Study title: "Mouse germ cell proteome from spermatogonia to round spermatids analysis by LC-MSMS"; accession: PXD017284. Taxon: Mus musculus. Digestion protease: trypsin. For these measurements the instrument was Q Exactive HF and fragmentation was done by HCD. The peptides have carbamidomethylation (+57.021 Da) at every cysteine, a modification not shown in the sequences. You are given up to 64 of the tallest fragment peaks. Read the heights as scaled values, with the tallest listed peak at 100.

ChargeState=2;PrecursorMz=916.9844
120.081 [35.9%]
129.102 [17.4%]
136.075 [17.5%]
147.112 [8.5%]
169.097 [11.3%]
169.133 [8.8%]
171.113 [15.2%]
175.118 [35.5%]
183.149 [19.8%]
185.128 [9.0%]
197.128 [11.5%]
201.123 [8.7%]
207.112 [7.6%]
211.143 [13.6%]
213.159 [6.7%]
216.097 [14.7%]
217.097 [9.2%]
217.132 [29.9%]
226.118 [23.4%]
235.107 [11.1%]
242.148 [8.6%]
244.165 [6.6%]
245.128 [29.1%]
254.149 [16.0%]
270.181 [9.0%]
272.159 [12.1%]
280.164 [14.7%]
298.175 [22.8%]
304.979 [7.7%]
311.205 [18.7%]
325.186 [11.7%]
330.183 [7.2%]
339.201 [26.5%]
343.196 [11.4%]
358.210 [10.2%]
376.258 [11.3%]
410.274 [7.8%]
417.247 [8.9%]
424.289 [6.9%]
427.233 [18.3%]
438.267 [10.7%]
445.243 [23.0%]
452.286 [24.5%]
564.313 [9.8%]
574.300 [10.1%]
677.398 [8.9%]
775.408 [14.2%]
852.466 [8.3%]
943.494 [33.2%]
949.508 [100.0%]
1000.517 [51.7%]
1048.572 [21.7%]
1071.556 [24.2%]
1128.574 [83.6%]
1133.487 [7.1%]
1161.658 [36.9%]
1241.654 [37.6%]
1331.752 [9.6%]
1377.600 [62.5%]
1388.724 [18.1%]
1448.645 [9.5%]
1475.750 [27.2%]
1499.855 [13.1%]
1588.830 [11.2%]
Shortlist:
1. FPLSFLGAGPAPVFAADR (0.99)
Modifications: none
Mass error: -4.3 ppm
Share of listed intensity explained: 46%
Backbone bonds with an ion: 10 of 17
From protein: Transmembrane protein 87A (Tmem87a, Q8BXN9)
Position in protein: 22-39
Observed mass: 1831.954 Da
Assigned peaks: y1+ (175.12) | y7+ (775.41) | y9+ (943.49) | y10+ (1000.52) | y11+ (1071.56) | y12+ (1128.57) | y13+ (1241.65) | y14+ (1388.72) | y15+ (1475.75) | y16+ (1588.83) | b2+ (245.13) | b3+ (358.21) | b4+ (445.24) | b4-H2O+ (427.23) | b5-H2O+ (574.30) | a2+ (217.13) | a4+ (417.25) | int(AGP) (226.12) | int(LGA) (242.15) | int(PLS-H2O) (280.16) | int(PLS) (298.18) | imm F (120.08)